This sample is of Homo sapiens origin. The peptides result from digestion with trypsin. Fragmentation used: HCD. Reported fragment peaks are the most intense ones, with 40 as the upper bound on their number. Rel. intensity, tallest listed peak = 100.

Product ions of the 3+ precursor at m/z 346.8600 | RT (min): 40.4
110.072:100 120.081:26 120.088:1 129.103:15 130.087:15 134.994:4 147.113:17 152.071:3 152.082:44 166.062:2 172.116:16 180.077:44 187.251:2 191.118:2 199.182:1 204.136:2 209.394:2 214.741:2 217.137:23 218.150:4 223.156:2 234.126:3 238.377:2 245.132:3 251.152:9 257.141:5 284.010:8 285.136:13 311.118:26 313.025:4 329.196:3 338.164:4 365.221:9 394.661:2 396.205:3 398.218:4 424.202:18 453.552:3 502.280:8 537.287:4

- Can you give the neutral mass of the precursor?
  1037.558 Da, found by subtracting 1.00728 from the m/z and multiplying the difference by 3.

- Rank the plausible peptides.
  (ac)-HMILHFAK
Est. probability: 90%

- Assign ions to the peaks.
  y1 = 147.113; y2 = 218.150; y3 = 365.221; y4 = 502.280; b1 = 180.077; b2 = 311.118; b3 = 424.202; b4 = 537.287; y1-H2O = 129.103; y1-NH3 = 130.087; a1 = 152.082; a3 = 396.205; int(MI-CO) = 217.137; int(LH-CO) = 223.156; int(MI) = 245.132; int(LH) = 251.152; int(HF-CO) = 257.141; int(HF) = 285.136; int(LHF) = 398.218; imm H = 110.072; imm F = 120.081